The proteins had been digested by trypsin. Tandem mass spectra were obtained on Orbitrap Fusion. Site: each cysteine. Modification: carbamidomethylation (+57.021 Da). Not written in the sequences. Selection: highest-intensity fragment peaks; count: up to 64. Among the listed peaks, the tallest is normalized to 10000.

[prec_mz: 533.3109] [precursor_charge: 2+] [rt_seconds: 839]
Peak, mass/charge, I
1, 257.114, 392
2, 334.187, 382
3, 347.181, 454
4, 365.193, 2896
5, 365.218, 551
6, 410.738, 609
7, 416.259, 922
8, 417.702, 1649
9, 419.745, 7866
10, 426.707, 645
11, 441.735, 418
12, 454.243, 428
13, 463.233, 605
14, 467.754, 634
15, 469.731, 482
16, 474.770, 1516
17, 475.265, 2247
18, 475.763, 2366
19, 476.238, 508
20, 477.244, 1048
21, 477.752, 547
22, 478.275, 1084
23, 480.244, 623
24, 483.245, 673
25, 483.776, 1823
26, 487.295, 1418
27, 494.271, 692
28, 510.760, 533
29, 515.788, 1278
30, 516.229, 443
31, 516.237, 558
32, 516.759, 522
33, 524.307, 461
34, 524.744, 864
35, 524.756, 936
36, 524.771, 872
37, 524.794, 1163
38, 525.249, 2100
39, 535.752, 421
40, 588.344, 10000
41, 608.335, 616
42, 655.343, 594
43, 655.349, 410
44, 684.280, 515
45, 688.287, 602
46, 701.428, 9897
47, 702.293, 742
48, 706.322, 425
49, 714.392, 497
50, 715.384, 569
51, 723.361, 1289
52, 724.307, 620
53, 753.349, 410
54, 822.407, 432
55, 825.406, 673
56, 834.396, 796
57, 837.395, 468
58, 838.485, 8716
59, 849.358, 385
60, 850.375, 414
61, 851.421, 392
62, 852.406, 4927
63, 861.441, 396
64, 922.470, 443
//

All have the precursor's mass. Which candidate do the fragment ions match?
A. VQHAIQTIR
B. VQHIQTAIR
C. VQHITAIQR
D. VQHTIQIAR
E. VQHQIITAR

The answer is VQHITAIQR, option C. Matched b and y ions by option: 5 for A, 7 for B, 9 for C, 7 for D and 6 for E.

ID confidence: 0.99
Assignments: 416.259 is y3; 487.295 is y4; 588.344 is y5; 701.428 is y6; 838.485 is y7; 419.745 is y7^2; 483.776 is y8^2; 365.193 is b3; 478.275 is b4; 410.738 is y7-18^2; 474.770 is y8-18^2; 475.265 is y8-17^2; 347.181 is b3-18; 524.307 is parent-18^2; 524.794 is parent-17^2; 475.763 is y8-17^2 M+1